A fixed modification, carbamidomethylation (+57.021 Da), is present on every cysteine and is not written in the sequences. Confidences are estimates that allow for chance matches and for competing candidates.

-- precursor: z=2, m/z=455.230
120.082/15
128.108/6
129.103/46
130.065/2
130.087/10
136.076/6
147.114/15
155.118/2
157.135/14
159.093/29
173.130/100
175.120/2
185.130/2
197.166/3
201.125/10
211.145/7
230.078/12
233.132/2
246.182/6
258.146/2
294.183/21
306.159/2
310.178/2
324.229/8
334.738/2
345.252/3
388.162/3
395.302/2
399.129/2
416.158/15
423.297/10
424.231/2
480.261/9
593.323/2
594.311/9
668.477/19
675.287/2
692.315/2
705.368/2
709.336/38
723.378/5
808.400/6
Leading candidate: TVDNWFK
Est. probability: 0.99
Runners-up: none
Modifications: none
Molecular formula: C43H60N10O12
Matched intensity: 74%
Cleavages seen: 6 of 6
Precursor neutral mass: 908.445 Da
Ion assignments: imm. F = 120.08, y1-H2O = 129.10, y1-NH3 = 130.09, y1 = 147.11, imm. W = 159.09, a2 = 173.13, b2 = 201.13, int DN = 230.08, y2 = 294.18, int DNW = 416.16, y3 = 480.26, y4 = 594.31, y5-NH3 = 692.32, y5 = 709.34, y6 = 808.40

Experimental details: Sample: Arabidopsis thaliana. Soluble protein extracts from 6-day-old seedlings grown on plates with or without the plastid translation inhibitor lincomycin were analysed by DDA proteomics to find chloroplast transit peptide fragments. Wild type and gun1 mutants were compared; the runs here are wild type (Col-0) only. Sample conditions: strain: Col-0; genotype: wild type; material: seedlings (cotyledons); treatment: lincomycin; time: 6 days after sowing; extract: soluble protein fraction. The enzyme used for digestion was trypsin. Data were collected on Q Exactive.